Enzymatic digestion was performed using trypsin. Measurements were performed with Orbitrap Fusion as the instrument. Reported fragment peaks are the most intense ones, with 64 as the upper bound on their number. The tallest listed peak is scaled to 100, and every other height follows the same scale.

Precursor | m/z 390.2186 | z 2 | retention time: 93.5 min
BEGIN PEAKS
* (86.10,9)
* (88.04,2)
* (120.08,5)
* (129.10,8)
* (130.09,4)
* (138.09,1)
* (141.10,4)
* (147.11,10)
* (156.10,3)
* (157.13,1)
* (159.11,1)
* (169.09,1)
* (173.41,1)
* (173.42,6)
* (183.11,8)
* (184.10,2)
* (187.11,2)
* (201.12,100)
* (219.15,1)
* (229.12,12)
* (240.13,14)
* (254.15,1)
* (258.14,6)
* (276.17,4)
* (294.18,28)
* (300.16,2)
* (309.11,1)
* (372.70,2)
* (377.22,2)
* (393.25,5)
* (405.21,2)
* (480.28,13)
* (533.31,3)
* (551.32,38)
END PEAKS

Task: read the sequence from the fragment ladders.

The precursor, m/z 390.2186 with charge state 2+, has neutral mass 778.423 Da.

y ions, from the C-terminus, starting at water plus a proton (19.018):
y1 147.11: +128.09 = K
y2 294.18: +147.07 = F
y3 393.25: +99.07 = V
y4 480.28: +87.03 = S
y5 551.32: +71.04 = A
Final y -> MH+: 228.11 = perhaps D + L/I, or E + V, or M + P (order unknown)

b series | from N-terminus | start H+ (1.007):
b2 229.12: +228.11 = perhaps D + L/I, or E + V, or M + P (order unknown)
b3 300.16: +71.04 = A

Together the steps give <gap 228.11>ASVFK, with each open stretch written as its mass.

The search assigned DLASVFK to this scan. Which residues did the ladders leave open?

228.11 Da is DL, whose residues add up to 228.111.
Calculated mass 778.423 Da; observed 778.423 Da.

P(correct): 99%
Matched peaks:
| m/z | ion |
|---|---|
| 147.11 | y1 |
| 294.18 | y2 |
| 393.25 | y3 |
| 480.28 | y4 |
| 551.32 | y5 |
| 229.12 | b2 |
| 300.16 | b3 |
| 129.10 | y1-H2O |
| 130.09 | y1-NH3 |
| 276.17 | y2-H2O |
| 533.31 | y5-H2O |
| 88.04 | a1 |
| 201.12 | a2 |
| 159.11 | internal SV-CO |
| 187.11 | internal SV |
| 240.13 | internal ASV-H2O |
| 258.14 | internal ASV |
| 405.21 | internal ASVF |
| 86.10 | immonium L/I |
| 120.08 | immonium F |